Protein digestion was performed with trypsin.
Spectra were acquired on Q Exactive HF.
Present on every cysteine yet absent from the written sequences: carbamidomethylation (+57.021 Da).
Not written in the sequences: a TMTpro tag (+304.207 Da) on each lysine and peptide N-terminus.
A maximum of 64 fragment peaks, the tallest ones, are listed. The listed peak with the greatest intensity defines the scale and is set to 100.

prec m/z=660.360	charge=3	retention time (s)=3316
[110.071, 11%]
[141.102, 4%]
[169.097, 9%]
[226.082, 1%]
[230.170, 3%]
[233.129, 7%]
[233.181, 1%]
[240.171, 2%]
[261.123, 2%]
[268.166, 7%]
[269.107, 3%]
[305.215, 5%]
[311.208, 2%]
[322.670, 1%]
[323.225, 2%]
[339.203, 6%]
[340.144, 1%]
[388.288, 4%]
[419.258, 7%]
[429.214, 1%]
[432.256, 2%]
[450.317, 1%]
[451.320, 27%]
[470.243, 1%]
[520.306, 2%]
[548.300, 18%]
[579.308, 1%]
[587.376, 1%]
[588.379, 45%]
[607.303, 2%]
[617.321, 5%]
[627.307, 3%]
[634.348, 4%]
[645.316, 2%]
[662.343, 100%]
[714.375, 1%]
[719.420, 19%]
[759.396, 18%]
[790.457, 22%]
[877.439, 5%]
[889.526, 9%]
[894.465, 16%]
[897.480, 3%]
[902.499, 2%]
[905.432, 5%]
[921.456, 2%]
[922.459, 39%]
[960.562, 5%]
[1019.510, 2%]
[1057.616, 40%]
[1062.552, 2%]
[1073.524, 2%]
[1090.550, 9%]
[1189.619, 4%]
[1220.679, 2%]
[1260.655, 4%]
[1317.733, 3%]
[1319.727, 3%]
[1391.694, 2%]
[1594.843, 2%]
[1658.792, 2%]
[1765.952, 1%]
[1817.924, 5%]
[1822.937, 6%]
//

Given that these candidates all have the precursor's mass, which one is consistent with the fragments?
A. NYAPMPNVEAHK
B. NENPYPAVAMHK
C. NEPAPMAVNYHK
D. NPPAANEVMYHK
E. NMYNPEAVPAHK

Option B, NENPYPAVAMHK.

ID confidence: high
Explained peaks: 451.320 y1, 588.379 y2, 719.420 y3, 790.457 y4, 889.526 y5, 960.562 y6, 1057.616 y7, 1220.679 y8, 1317.733 y9, 419.258 b1, 548.300 b2, 662.343 b3, 759.396 b4, 922.459 b5, 1019.510 b6, 1090.550 b7, 1189.619 b8, 1260.655 b9, 1391.694 b10, 645.316 b3-NH3, 905.432 b5-NH3, 1073.524 b7-NH3, 520.306 a2, 634.348 a3, 894.465 a5, 1062.552 a7, 141.102 PA-CO internal, 169.097 PA internal, 233.129 PY-CO internal, 261.123 PY internal, 268.166 PAV internal, 269.107 MH internal, 339.203 PAVA internal, 340.144 AMH internal, 429.214 PYPA internal, 470.243 PAVAM internal, 607.303 PAVAMH internal, 110.071 imm. H, 305.215 cleaved tag